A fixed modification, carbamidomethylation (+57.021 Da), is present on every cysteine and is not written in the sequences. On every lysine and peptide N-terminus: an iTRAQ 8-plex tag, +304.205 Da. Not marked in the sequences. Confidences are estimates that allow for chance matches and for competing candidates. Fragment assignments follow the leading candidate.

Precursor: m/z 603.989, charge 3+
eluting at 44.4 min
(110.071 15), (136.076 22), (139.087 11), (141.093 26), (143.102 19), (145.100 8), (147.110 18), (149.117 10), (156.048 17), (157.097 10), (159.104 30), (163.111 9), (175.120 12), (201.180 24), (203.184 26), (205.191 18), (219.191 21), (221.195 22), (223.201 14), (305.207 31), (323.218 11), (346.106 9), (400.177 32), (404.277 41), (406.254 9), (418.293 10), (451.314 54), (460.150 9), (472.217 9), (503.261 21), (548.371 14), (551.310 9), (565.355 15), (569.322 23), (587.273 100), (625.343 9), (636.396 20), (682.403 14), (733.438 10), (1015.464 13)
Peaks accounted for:
  110.071 imm H
  136.076 imm Y
  175.120 y1
  406.254 b1
  551.310 b2-H2O
  569.322 b2
  625.343 y5
  682.403 b3
  1015.464 y8
Likeliest peptide: TYILTCEHDVVR, probability 99%
PTMs: only the fixed ones
Elemental formula: C72[13C]7H128N21[15N]O24S
Monoisotopic mass: 1808.9398 Da
Cleavages seen: 6 of 11
Neutral mass: 1808.945 Da

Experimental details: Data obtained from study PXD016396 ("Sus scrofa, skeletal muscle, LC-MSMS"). Source organism: Sus scrofa domesticus. Recorded for this sample: run type: fraction series; strain: Duroc x Landrace x Large White crossbred; material: longissimus dorsi skeletal muscle; multiplexed diets: control (1.31% lysine), lysine deficiency (0.83% lysine), lysine rescue, pooled reference; fraction: 14. Cleaved with trypsin. Acquisition details: instrument Orbitrap Fusion, fragmentation HCD.